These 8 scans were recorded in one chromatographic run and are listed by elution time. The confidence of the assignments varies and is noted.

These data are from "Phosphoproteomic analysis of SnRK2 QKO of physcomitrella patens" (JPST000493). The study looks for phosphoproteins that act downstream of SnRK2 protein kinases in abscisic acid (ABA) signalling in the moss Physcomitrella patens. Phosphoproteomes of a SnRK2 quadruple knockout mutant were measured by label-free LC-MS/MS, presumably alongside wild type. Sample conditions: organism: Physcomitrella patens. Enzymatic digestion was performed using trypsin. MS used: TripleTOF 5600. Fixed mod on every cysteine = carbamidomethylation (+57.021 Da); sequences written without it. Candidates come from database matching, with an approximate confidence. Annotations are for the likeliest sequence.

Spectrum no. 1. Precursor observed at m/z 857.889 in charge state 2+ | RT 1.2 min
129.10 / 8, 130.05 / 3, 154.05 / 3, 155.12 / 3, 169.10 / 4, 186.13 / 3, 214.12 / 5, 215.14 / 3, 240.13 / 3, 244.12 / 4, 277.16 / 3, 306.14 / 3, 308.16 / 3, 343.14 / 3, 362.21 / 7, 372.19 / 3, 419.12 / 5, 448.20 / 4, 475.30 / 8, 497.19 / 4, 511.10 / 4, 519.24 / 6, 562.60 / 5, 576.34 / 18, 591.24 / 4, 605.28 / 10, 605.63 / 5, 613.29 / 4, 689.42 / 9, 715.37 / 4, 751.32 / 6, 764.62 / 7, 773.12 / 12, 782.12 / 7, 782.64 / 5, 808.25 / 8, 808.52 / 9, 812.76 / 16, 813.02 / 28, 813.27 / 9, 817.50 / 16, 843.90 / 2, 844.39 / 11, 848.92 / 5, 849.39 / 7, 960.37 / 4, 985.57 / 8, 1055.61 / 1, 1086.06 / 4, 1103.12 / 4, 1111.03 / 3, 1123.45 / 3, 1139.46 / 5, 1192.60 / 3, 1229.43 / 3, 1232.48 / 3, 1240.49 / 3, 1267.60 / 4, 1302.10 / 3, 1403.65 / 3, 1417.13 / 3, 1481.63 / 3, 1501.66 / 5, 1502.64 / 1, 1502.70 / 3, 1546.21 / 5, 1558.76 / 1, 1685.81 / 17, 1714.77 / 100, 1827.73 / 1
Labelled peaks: 362.21: y3+ +QSK; 576.34: y5+ +TL; 689.42: y6+ +I; 985.57: y9+ +PAQ; 1267.60: y11+ +DS(ph); 1501.66: y13+ +SM(ox); 751.32: y13++; 214.12: b2+ +NV; 1139.46: b10+; 1240.49: b11+ +T; 1481.63: b13+ +LQ; 129.10: y1-H2O+; 186.13: a2+; 849.39: precursor-NH3++; 1714.77: precursor+
Sequence: NVSM(ox)DS(ph)PAQITLQSK [0.99]

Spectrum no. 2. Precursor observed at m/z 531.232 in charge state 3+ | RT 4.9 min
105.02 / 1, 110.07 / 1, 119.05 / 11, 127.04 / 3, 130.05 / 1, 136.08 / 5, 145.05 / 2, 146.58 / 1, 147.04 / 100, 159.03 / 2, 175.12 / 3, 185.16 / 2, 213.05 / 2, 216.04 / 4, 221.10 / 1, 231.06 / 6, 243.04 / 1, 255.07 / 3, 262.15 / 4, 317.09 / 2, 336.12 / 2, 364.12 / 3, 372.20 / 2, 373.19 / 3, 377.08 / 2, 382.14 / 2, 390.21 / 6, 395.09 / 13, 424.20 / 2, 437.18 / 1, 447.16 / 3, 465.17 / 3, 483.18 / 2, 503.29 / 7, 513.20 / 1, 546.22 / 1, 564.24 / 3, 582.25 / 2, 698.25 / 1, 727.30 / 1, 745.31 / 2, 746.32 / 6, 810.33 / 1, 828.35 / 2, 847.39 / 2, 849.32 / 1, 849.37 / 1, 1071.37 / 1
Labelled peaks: 175.12: y1+ +R; 262.15: y2+ +S; 390.21: y3+ +Q; 503.29: y4+ +I; 746.32: y5+ +Y(ph); 382.14: b3+ +EDH; 483.18: b4+ +T; 582.25: b5+ +V; 745.31: b6+ +Y; 372.20: y3-H2O+; 373.19: y3-NH3+; 364.12: b3-H2O+; 465.17: b4-H2O+; 564.24: b5-H2O+; 727.30: b6-H2O+; 828.35: b7-H2O+; 1071.37: b8-H2O+; 110.07: imm. H; 136.08: imm. Y; 216.04: imm. Y(ph)
Sequence: EDHTVYTY(ph)IQSR [0.95]

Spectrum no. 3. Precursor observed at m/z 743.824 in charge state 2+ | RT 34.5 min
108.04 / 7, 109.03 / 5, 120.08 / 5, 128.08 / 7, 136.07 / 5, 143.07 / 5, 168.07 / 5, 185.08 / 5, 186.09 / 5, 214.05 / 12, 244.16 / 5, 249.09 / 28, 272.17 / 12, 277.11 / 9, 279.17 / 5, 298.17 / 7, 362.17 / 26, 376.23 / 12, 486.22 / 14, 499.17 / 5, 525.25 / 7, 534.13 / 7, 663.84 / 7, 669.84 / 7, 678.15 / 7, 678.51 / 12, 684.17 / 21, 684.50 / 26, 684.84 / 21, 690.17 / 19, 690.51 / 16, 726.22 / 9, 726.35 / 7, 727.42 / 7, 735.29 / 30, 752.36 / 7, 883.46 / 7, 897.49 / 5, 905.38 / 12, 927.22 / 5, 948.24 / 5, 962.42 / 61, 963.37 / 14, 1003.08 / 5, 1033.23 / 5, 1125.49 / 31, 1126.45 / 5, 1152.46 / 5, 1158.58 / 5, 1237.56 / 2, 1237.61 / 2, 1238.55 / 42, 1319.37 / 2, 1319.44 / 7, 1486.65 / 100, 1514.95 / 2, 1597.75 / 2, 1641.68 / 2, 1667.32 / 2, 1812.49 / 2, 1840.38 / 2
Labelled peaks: 272.17: y2+ +PR; 735.29: y5+ +YGY(ph); 905.38: y7+ +GI; 962.42: y8+ +G; 1125.49: y9+ +Y; 1238.55: y10+ +L; 249.09: b2+ +TM(ox); 362.17: b3+ +L; 752.36: b7+; 1486.65: precursor+
Sequence: TM(ox)LYGGIYGY(ph)PR [0.55]; or TM(ox)LYGGIY(ph)GYPR [0.45]
Positional isomers that this scan does not fully resolve.

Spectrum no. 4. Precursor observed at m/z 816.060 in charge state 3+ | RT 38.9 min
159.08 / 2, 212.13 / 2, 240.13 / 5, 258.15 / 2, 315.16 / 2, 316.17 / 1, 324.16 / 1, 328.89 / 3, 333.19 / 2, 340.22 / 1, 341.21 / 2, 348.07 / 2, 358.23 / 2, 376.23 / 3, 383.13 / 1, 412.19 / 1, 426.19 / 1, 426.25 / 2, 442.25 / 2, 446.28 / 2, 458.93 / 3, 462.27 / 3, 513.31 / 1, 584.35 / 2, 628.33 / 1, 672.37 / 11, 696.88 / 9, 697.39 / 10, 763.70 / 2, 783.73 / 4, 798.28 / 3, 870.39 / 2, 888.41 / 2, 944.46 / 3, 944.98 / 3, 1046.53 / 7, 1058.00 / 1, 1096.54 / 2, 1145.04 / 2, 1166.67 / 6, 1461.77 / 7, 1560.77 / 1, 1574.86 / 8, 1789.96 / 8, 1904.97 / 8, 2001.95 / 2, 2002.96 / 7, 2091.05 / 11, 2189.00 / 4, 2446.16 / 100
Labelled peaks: 333.19: y3+ +TGR; 446.28: y4+ +I; 672.37: y6+ +PE; 1166.67: y10+; 696.88: y12++ +PE; 944.46: y16++; 2002.96: y17+ +D; 2189.00: y19+ +GE; 159.08: b2+ +GT; 258.15: b3+ +V; 315.16: b4+ +G; 462.27: y8-H2O++; 1461.77: y13-H3PO4+; 1574.86: y14-H3PO4+; 1789.96: y16-H3PO4+; 1904.97: y17-H3PO4+; 1058.00: y18-NH3++; 2091.05: y19-H3PO4+; 240.13: b3-H2O+; 426.19: b5-H2O+; 870.39: b9-NH3+; 2446.16: precursor+; 324.16: internal-PEP
Sequence: GTVGEDSQLS(ph)PEPQRIPEITGR [0.95]

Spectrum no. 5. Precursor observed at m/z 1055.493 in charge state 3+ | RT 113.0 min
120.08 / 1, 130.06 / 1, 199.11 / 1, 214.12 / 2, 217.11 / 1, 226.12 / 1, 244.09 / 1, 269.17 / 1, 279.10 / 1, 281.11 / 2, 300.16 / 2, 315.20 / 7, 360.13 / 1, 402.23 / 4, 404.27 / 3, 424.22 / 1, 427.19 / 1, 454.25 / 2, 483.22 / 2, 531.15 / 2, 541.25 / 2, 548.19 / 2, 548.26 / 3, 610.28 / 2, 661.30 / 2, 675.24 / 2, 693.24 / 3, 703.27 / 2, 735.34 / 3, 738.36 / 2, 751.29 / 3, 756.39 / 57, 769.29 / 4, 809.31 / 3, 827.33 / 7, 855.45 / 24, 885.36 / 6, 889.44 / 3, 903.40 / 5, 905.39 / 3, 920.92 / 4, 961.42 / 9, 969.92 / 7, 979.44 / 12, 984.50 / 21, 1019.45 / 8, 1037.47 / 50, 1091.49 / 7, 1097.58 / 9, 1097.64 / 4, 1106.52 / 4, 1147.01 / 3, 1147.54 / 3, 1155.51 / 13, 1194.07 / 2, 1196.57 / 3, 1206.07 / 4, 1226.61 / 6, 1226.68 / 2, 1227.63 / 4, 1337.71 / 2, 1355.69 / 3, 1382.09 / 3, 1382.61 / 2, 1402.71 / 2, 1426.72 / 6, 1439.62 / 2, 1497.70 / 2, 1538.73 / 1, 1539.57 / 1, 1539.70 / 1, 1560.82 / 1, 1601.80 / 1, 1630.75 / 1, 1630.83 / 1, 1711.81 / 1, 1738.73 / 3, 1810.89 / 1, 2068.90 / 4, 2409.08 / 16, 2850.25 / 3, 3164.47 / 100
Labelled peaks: 315.20: y3+ +PAK; 402.23: y4+ +S; 756.39: y7+ +PQE; 855.45: y8+ +V; 984.50: y9+ +E; 1097.58: y10+ +L; 1226.61: y11+ +E; 1355.69: y12+ +E; 1426.72: y13+ +A; 214.12: b2+ +VN; 1439.62: b13+; 905.39: b17++; 969.92: b18++ +E; 1155.51: b21++ +ELE; 2409.08: b22+ +V; 2850.25: b26+; 483.22: b5-H3PO4+; 1711.81: b17-H3PO4+; 920.92: b18-H3PO4++; 961.42: b18-NH3++; 1106.52: b21-H3PO4++; 1147.01: b21-NH3++; 3164.47: precursor+; 226.12: internal-PQ; 610.28: internal-PQESPA
Sequence: VNEAS(ph)PTPPTHDLVEAAEELEVPQESPAK [0.55]; or VNEASPT(ph)PPTHDLVEAAEELEVPQESPAK [0.30]
Positional isomers that this scan does not fully resolve.

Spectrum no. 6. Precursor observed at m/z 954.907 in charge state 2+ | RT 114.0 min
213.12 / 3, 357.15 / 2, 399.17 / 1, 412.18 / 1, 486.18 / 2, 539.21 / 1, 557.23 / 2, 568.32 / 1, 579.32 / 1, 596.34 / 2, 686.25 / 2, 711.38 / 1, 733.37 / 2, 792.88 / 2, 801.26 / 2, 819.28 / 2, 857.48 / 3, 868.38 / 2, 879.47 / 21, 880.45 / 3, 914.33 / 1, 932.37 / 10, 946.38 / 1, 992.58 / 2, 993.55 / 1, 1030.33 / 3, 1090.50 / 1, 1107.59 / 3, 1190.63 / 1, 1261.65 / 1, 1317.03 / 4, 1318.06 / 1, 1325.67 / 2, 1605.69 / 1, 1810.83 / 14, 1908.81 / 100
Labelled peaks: 711.38: y6+; 879.47: y8+ +PA; 1107.59: y10+ +DI; 1325.67: y12+ +AM(ox); 1030.33: b9+; 579.32: y5-NH3+; 1261.65: y12-CH4SO+; 486.18: b5-H3PO4+; 557.23: b6-H3PO4+; 819.28: b8-H3PO4+; 932.37: b9-H3PO4+; 946.38: precursor-NH3++; 1908.81: precursor+; 412.18: internal-PADQ
Sequence: T(ph)GSEEAM(ox)DIPADQALHK [0.60]; or TGS(ph)EEAM(ox)DIPADQALHK [0.30]
Positional isomers that this scan does not fully resolve.

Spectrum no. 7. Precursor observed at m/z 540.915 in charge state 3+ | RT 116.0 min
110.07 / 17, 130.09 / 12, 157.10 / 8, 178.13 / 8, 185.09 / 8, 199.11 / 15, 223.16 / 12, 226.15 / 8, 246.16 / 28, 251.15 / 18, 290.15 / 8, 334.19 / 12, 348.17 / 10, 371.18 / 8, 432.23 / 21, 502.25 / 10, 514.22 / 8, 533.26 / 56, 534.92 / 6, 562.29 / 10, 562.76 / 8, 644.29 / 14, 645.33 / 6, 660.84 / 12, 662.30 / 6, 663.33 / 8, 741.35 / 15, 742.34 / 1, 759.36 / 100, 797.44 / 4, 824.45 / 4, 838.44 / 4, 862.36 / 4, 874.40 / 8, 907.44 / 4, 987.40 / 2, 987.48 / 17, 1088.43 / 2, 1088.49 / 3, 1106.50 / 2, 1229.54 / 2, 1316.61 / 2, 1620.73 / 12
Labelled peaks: 246.16: y2+ +AR; 533.26: y5+ +TGE; 662.30: y6+ +E; 759.36: y7+ +P; 874.40: y8+ +D; 987.48: y9+ +I; 562.76: y10++ +H; 862.36: b7+; 1088.49: b9+ +PE; 644.29: y6-H2O+; 741.35: y7-H2O+; 742.34: y7-NH3+; 371.18: y7-H2O++; 1106.50: y10-H2O+; 660.84: y12-H3PO4++; 185.09: b2-H2O+; 1620.73: precursor+; 251.15: internal-IH; 514.22: internal-PETGE
Sequence: TTT(ph)IHIDPETGEAR [0.45]; or TT(ph)TIHIDPETGEAR [0.25]; or T(ph)TTIHIDPETGEAR [0.25]
Positional isomers that this scan does not fully resolve.

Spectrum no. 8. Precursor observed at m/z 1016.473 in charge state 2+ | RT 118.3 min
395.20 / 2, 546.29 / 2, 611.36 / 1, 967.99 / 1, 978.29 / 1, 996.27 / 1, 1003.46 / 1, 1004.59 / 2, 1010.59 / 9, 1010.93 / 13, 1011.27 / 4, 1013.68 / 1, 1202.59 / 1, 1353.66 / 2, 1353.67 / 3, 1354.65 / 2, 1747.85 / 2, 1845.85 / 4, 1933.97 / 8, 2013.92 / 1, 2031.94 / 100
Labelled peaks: 546.29: y5+; 1003.46: y10+; 1353.67: y13+ +PPR; 1845.85: y17+; 1747.85: y17-H3PO4+; 2031.94: precursor+
Sequence: SVPLDS(ph)PPRPSSADVNGEK [0.55]; or S(ph)VPLDSPPRPSSADVNGEK [0.05]
Positional isomers that this scan does not fully resolve.